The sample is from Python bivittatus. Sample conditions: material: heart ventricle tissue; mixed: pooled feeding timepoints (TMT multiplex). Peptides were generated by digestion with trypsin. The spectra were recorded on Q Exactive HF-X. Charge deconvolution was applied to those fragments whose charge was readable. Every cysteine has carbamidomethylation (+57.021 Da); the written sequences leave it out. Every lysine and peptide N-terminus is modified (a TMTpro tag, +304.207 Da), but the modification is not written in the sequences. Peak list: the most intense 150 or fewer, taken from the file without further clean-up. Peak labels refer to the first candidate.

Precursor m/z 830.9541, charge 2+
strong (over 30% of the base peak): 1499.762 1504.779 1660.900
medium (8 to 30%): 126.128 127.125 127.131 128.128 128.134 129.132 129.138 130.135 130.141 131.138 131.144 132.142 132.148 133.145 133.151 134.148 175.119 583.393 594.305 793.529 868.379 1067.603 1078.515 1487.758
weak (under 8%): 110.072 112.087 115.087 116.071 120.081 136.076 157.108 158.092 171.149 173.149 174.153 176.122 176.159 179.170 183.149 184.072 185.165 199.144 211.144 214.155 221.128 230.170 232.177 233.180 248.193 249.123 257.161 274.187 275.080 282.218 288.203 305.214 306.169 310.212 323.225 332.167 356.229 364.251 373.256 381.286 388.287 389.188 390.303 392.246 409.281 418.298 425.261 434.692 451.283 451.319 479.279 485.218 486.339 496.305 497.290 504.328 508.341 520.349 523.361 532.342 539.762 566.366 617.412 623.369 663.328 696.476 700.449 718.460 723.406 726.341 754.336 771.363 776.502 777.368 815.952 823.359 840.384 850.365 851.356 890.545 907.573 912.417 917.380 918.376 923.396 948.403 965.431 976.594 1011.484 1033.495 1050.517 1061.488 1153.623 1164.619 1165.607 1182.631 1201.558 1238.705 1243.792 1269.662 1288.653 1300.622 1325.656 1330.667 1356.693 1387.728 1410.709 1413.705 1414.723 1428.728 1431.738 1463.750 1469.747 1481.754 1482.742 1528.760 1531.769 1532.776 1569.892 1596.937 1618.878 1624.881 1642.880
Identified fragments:
175.119 → y1 +R
274.187 → y2 +V
373.256 → y3 +V
486.339 → y4 +L
583.393 → y5 +P
696.476 → y6 +I
793.529 → y7 +P
907.573 → y8 +N
1067.603 → y9 +C
1182.631 → y10 +D
1269.662 → y11 +S
392.246 → b1 +S
479.279 → b2 +S
594.305 → b3 +D
754.336 → b4 +C
868.379 → b5 +N
965.431 → b6 +P
1078.515 → b7 +I
1288.653 → b9 +PL
1387.728 → b10 +V
157.108 → y1-H2O
158.092 → y1-NH3
257.161 → y2-NH3
356.229 → y3-NH3
566.366 → y5-NH3
776.502 → y7-NH3
890.545 → y8-NH3
1164.619 → y10-H2O
1165.607 → y10-NH3
850.365 → b5-H2O
851.356 → b5-NH3
948.403 → b6-NH3
1061.488 → b7-NH3
364.251 → a1
451.283 → a2
726.341 → a4
840.384 → a5
1050.517 → a7
1660.900 → parent
310.212 → internal-PLV
409.281 → internal-PLVV
485.218 → internal-CNPI
520.349 → internal-PIPLV
112.087 → Imm-R-NH3
305.214 → whole tag
126.128 → reporter
127.125 → reporter
127.131 → reporter
128.128 → reporter
128.134 → reporter
129.132 → reporter
129.138 → reporter
130.135 → reporter
130.141 → reporter
131.138 → reporter
131.144 → reporter
132.142 → reporter
132.148 → reporter
133.145 → reporter
133.151 → reporter
134.148 → reporter
176.122 → y1 M+1
Hits:
#1 SSDCNPIPLVVR | 99%
Modified residues: only the fixed ones
Chemical formula: C65[13C]7H122N18[15N]2O22S
Theoretical neutral mass: 1659.8939 Da
Mass error: -0.1 ppm
Matched intensity: 75%
Protein: Rho GTPase-activating protein 1 (ARHGAP1, A0A9F2NV92)
Location: 252-263
Species: Python bivittatus
Neutral mass: 1659.894 Da
Residues whose order the peaks leave open: none